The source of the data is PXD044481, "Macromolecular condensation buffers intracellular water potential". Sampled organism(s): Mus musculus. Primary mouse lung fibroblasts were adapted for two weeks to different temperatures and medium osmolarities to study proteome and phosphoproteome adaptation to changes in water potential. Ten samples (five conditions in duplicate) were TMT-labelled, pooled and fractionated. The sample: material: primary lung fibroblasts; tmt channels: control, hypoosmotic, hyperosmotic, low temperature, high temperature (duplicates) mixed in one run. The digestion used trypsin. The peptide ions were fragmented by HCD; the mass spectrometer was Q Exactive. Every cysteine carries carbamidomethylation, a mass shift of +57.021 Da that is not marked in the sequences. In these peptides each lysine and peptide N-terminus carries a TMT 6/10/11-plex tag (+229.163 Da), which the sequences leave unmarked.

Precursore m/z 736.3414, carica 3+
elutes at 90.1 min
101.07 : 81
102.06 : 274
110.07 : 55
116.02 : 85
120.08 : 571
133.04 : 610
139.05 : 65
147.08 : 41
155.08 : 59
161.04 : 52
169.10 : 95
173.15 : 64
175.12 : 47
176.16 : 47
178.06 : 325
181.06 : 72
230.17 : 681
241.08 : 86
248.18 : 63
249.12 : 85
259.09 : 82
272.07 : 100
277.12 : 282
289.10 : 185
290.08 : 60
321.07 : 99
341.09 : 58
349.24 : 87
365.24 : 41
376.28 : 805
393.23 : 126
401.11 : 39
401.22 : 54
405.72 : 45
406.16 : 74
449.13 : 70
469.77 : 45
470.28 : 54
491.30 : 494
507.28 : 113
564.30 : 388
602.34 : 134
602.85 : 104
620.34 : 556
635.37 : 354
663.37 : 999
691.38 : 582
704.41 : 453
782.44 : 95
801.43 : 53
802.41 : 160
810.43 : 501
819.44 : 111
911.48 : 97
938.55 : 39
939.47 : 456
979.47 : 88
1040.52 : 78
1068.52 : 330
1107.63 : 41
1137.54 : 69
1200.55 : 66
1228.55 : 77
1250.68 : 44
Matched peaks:
101.07,immonium Q
102.06,immonium E
120.08,immonium F
133.04,immonium C(cam)
230.17,whole tag
241.08,internal Q(+0.98)E-H2O
249.12,internal FQ(+0.98)-CO
259.09,internal Q(+0.98)E
272.07,internal EC-H2O
277.12,internal FQ(+0.98)
289.10,internal CQ
290.08,internal EC
321.07,internal CC
365.24,a1
376.28,y1
393.23,b1
401.22,y5-H2O^2
406.16,internal FQ(+0.98)E
449.13,internal CCQ
491.30,y2
507.28,b2
564.30,b3
602.34,y3-H2O
620.34,y3
635.37,a4
663.37,b4
691.38,y4
782.44,a5
801.43,y5-H2O
802.41,y5-NH3
810.43,b5
819.44,y5
911.48,a6
939.47,b6
979.47,y6
1040.52,a7
1068.52,b7
1200.55,a8
1228.55,b8
Best candidate: YNGVFQ(+0.98)ECCQAEDK, probability 0.99
Modifications: deamidation on Q6 | Calculated mass: 2206.0077 Da | Precursor error: -2.4 ppm | Intensity explained: 82% | Backbone bonds with an ion: 13 of 13 | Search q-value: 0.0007 | Organism: Bos taurus